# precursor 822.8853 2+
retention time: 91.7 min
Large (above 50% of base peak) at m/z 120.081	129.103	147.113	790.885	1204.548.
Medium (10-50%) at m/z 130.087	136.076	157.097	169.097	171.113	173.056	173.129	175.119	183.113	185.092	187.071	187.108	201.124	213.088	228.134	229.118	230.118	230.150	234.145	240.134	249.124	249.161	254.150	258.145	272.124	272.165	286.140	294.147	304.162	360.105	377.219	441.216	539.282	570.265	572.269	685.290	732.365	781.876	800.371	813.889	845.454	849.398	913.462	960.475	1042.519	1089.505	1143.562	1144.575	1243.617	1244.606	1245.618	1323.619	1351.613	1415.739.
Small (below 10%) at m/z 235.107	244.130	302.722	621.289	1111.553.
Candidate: AEREFVIDEDFM[Oxidation]K
Confidence in the match: 0.99
Other possibilities: n/a
Modifications: oxidation on M12; Molecular formula: C72H109N17O25S; Calculated monoisotopic mass: 1643.7501 Da; Backbone bonds with an ion: 6 of 12; Taxon: Caenorhabditis elegans; Precursor neutral mass: 1643.756 Da; Stretches of unproven order: A1-V6, E9-D10
Labelled peaks: 120.08 (imm. F), 129.10 (y1-H2O), 130.09 (y1-NH3), 147.11 (y1), 230.15 (y2-CH4SO), 294.15 (y2), 360.11 (int DED), 377.22 (y3-CH4SO), 441.22 (y3), 621.29 (y5-CH4SO), 685.29 (y5), 732.37 (b6), 790.89 (parent-CH4SO^2), 845.45 (b7), 849.40 (y7-CH4SO), 960.48 (b8), 1204.55 (b10), 1323.62 (a11), 1351.61 (b11)

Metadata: Species in the dataset: Caenorhabditis elegans and Homo sapiens. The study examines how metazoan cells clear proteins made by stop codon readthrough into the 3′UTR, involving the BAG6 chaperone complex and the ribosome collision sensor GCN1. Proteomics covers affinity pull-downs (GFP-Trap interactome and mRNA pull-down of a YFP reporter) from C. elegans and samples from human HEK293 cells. Digestion: trypsin. For these measurements the instrument was Q Exactive HF and fragmentation was done by HCD.